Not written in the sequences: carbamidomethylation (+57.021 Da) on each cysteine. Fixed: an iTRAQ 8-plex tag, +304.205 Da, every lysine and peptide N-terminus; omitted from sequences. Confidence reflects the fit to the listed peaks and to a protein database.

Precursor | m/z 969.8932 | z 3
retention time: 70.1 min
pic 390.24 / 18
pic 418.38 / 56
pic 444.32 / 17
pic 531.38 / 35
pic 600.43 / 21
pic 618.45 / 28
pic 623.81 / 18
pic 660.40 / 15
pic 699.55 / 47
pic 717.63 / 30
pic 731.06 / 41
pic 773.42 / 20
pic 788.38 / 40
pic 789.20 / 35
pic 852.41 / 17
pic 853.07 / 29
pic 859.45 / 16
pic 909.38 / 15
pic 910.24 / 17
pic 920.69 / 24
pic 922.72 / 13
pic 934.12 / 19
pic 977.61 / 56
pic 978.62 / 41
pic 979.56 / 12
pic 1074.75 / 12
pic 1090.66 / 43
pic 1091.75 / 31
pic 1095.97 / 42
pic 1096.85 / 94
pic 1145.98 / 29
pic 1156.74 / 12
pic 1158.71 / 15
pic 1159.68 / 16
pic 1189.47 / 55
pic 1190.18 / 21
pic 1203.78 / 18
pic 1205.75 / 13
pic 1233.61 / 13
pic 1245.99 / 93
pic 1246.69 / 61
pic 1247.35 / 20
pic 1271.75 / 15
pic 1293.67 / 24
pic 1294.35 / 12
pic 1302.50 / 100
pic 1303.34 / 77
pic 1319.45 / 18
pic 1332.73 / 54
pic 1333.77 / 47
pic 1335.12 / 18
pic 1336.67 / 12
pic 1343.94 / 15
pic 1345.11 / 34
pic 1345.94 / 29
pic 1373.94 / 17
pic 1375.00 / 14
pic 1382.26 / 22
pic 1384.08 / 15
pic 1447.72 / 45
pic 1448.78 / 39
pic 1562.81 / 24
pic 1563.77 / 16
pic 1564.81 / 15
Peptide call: ILSVPKVDDEILGFISEATPR
Match confidence: very high, 99%
Calculated monoisotopic mass: 2906.6578 Da; Bonds covered: 15 of 20; Protein match: Solute carrier family 25 member 3 (Tmpo, A0A8I6AFR4); Position in protein: 528-548; Observed mass: 2906.658 Da
Peak identities:
y20++: 1245.99
b6+: 1246.69
b1+: 418.38
y9+: 977.61
y19++: 1189.47
y12+: 1332.73
b4-H2O+: 699.55
y12+ 13C: 1333.77
y13+: 1447.72
y10+: 1090.66
y17++: 1095.97
b8++ or y17+++: 731.06
y9+ 13C: 978.62
b9++: 788.38
y13+ 13C: 1448.78
b2+: 531.38
y10+ 13C: 1091.75
b4+: 717.63
b10++: 853.07
y18++: 1145.98
b3+: 618.45
y14+: 1562.81
y8+: 920.69
b3-H2O+: 600.43
y7+: 773.42
a1+: 390.24
y11+: 1203.78
y4+: 444.32
y14+ 13C: 1563.77
y6+: 660.40

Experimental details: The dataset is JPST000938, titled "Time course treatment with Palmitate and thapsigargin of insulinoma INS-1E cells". Sample organism: Rattus rattus. Recorded for this sample: material: INS-1E insulinoma cells; strain: INS-1E. The enzyme used for digestion was trypsin. Which instrument and fragmentation? LTQ Orbitrap Velos and CID. Expect fragment mass errors of up to 0.5 m/z.